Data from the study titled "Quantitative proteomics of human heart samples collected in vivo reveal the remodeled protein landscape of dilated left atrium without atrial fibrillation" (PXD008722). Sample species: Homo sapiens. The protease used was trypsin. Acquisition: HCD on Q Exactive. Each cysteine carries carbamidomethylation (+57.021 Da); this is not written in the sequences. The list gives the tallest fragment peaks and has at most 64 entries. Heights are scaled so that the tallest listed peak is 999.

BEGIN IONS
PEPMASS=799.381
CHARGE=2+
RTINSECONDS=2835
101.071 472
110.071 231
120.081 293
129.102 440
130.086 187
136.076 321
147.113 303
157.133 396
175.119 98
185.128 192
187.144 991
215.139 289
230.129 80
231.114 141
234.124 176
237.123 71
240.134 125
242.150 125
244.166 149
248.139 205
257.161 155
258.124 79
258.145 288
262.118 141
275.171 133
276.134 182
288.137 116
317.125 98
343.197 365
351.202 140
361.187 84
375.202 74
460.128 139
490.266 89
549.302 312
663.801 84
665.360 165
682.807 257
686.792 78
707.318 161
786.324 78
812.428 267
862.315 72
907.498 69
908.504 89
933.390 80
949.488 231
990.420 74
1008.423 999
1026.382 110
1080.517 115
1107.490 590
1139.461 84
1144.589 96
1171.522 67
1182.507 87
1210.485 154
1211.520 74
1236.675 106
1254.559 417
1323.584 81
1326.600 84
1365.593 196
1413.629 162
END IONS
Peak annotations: {"y1 +K": 147.113, "y2 +Q": 275.171, "y6": 665.360, "y7 +F": 812.428, "y8 +H": 949.488, "y11 +N[Deamidated]MM": 1326.600, "y11 2+": 663.801, "y12 +S": 1413.629, "y12 2+": 707.318, "b2 +AL": 185.128, "b7": 786.324, "b8 +F": 933.390, "b9 +G": 990.420, "b12 +GYI": 1323.584, "y1-H2O": 129.102, "y1-NH3": 130.086, "y2-H2O": 257.161, "y2-NH3": 258.145, "a2": 157.133, "a3": 244.166, "internal FGG": 262.118, "immonium Q": 101.071, "immonium H": 110.071, "immonium F": 120.081, "immonium Y": 136.076}
Top candidate: ALSN[Deamidated]MMHFGGYIQK
ID confidence: good
Mods: deamidation on N4 | Chemical formula: C71H108N18O20S2 | Matched intensity: 40% | Bonds covered: 8 of 13 | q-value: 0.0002 | Precursor neutral mass: 1596.747 Da